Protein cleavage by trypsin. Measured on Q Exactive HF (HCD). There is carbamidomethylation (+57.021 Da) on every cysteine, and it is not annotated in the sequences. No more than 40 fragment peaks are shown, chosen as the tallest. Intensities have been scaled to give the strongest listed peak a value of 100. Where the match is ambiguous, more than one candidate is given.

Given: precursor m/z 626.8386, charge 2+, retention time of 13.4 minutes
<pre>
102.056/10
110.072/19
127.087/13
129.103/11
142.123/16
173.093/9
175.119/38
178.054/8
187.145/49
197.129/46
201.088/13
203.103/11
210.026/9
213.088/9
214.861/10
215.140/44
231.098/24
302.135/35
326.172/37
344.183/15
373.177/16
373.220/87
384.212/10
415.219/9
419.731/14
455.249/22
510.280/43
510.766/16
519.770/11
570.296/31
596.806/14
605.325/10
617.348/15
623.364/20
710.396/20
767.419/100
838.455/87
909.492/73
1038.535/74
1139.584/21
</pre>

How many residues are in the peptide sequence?
It has 12 residues.

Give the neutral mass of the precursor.
Taking the proton mass 1.00728 off the m/z and then multiplying by 2 gives 1251.663 Da.

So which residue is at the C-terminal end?
Arginine (R).

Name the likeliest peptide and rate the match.
- ITEAAGSLHPTR - 0.99

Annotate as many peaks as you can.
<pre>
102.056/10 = immonium E
110.072/19 = immonium H
127.087/13 = ?
129.103/11 = ?
142.123/16 = ?
173.093/9 = internal EA-CO
175.119/38 = y1
178.054/8 = ?
187.145/49 = a2
197.129/46 = b2-H2O
201.088/13 = internal EA
203.103/11 = internal TE-CO
210.026/9 = ?
213.088/9 = internal TE-H2O
214.861/10 = ?
215.140/44 = b2
231.098/24 = internal TE
302.135/35 = internal TEA
326.172/37 = b3-H2O
344.183/15 = b3
373.177/16 = ?
373.220/87 = y3
384.212/10 = y7^2+
415.219/9 = b4
419.731/14 = y8^2+
455.249/22 = y9^2+
510.280/43 = y4
510.766/16 = y10-H2O^2+
519.770/11 = y10^2+
570.296/31 = y11^2+
596.806/14 = ?
605.325/10 = ?
617.348/15 = ?
623.364/20 = y5
710.396/20 = y6
767.419/100 = y7
838.455/87 = y8
909.492/73 = y9
1038.535/74 = y10
1139.584/21 = y11
</pre>